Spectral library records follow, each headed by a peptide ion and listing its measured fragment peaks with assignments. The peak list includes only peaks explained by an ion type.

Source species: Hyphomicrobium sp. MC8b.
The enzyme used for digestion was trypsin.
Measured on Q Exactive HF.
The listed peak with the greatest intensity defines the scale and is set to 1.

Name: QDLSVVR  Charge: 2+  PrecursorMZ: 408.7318
72.081 = 0.30 imm V; 84.045 = 0.18 imm Q-NH3; 86.097 = 1.00 imm L/I; 101.071 = 0.15 a1; 112.087 = 0.02 imm R-NH3; 157.108 = 0.02 y1-H2O;
158.093 = 0.12 y1-NH3; 159.112 = 0.03 int SV-CO; 171.149 = 0.03 int VV-CO; 173.129 = 0.07 int LS-CO; 175.119 = 0.55 y1; 187.108 = 0.07 int SV;
199.144 = 0.03 int VV; 201.123 = 0.09 int LS; 216.098 = 0.02 a2; 226.082 = 0.20 b2-H2O; 227.066 = 0.09 b2-NH3; 244.092 = 0.06 b2;
257.161 = 0.15 y2-NH3; 274.187 = 0.28 y2; 339.165 = 0.03 b3-H2O; 373.254 = 0.20 y3; 399.726 = 0.17 parent-H2O++; 442.279 = 0.02 y4-H2O;
460.287 = 0.66 y4; 573.370 = 0.26 y5; 688.397 = 0.07 y6
Estimated probability: 99%

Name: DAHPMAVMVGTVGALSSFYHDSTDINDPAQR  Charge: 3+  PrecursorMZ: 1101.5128
229.100 = 0.05 int PM; 235.119 = 0.05 int HP; 253.092 = 0.02 int HD; 300.137 = 0.11 int PMA; 302.152 = 0.03 int MAV; 306.119 = 0.16 b3-H2O;
324.130 = 0.40 b3; 399.205 = 0.09 int PMAV; 454.244 = 0.07 y4-NH3; 471.267 = 1.00 y4; 530.246 = 0.06 int PMAVM; 552.221 = 0.05 b5;
586.296 = 0.03 y5; 595.264 = 0.03 a6; 596.283 = 0.02 b12-H2O++; 623.260 = 0.11 b6; 629.315 = 0.03 int PMAVMV; 633.799 = 0.02 b13++;
684.810 = 0.02 y12++; 694.333 = 0.03 a7; 700.337 = 0.04 y6; 722.327 = 0.11 b7; 769.373 = 0.02 b16++; 813.423 = 0.12 y7;
853.369 = 0.08 b8; 928.444 = 0.03 y8; 952.439 = 0.05 b9; 1009.457 = 0.02 b10; 1029.494 = 0.03 y9; 1047.470 = 0.02 y19++;
1092.500 = 0.03 b11-H2O; 1110.504 = 0.03 b11; 1116.528 = 0.14 y10; 1176.042 = 0.03 y22++; 1191.557 = 0.03 b12-H2O; 1225.570 = 0.02 y23++;
1231.552 = 0.13 y11; 1266.594 = 0.02 b13; 1291.096 = 0.02 y24++; 1337.622 = 0.02 b14; 1368.607 = 0.13 y12; 1490.192 = 0.02 y28++;
1531.672 = 0.07 y13; 1678.735 = 0.03 y14; 1765.790 = 0.04 y15; 1852.827 = 0.06 y16; 1965.879 = 0.02 y17; 2093.948 = 0.05 y19;
2351.070 = 0.02 y22
Estimated probability: 99%